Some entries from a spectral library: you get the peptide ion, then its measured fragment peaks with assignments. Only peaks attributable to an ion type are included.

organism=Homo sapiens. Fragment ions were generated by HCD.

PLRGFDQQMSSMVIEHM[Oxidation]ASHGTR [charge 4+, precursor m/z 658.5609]
110.071 180 imm. H
175.119 239 y1
249.099 156 internal EH-H2O
267.108 209 internal EH
343.684 593 b6 2+
407.713 499 b7 2+
424.708 201 y8-CH4SO 2+
456.708 267 y8 2+
463.229 243 b8-NH3 2+
470.248 154 y4
471.743 667 b8 2+
521.229 154 y9 2+
557.281 167 y5
571.336 155 b5
577.771 300 y10 2+
595.304 216 y11-CH4SO 2+
627.305 446 y11 2+
686.361 805 b6
692.825 210 y12 2+
704.341 211 y13-CH4SO 2+
711.349 315 y7-CH4SO
736.341 458 y13 2+
747.859 441 y14-CH4SO 2+
775.344 217 y7
779.855 999 y14 2+
814.416 736 b7
845.373 604 y15 2+
848.412 220 y8-CH4SO
912.404 206 y8
942.476 604 b8
977.449 221 y9-CH4SO
1154.542 164 y10
Confidence in the match: 99%

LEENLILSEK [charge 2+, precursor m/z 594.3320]
129.103 532 y1-H2O
130.087 243 y1-NH3
147.114 348 y1
215.140 999 a2
243.135 418 b2
258.147 72 y2-H2O
276.158 55 y2
339.169 63 internal ENL-H2O
341.221 60 internal NLI
357.177 59 internal ENL
363.190 361 y3
458.264 118 y4-H2O
476.273 441 y4
589.360 348 y5
702.439 136 y6
816.491 294 y7
927.519 111 y8-H2O
928.502 58 y8-NH3
945.530 519 y8
1056.569 49 y9-H2O
1074.567 193 y9
Confidence in the match: 99%

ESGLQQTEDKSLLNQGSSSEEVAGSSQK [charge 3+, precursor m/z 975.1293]
129.102 64 y1-H2O
243.108 86 internal NQ
256.092 100 b3-H2O
257.122 58 internal QQ
274.103 166 b3
346.123 54 internal TED
359.190 234 a4
362.202 216 y3
369.175 174 b4-H2O
387.188 89 b4
449.238 125 y4
497.235 171 b5-H2O
506.257 617 y5
515.242 99 b5
577.294 999 y6
625.289 65 b6-H2O
676.368 329 y7
681.809 52 y14-H2O 2+
690.820 79 y14 2+
726.344 67 b7-H2O
805.404 342 y8
827.410 95 b15-H2O 2+
864.938 55 b16 2+
934.438 251 y9
943.428 55 b18-NH3 2+
969.456 55 prec-NH3 3+
1021.482 361 y10
1108.512 395 y11
1141.037 79 y22 2+
1185.542 81 b11-H2O
1195.547 364 y12
1196.558 378 y23-NH3 2+
1203.534 67 b11
1205.065 77 y23 2+
1252.565 780 y13
1260.117 91 y24-H2O 2+
1298.620 170 b12-H2O
1299.616 190 b12-NH3
1316.621 163 b12
1429.704 175 b13
1494.664 267 y15
Confidence in the match: 99%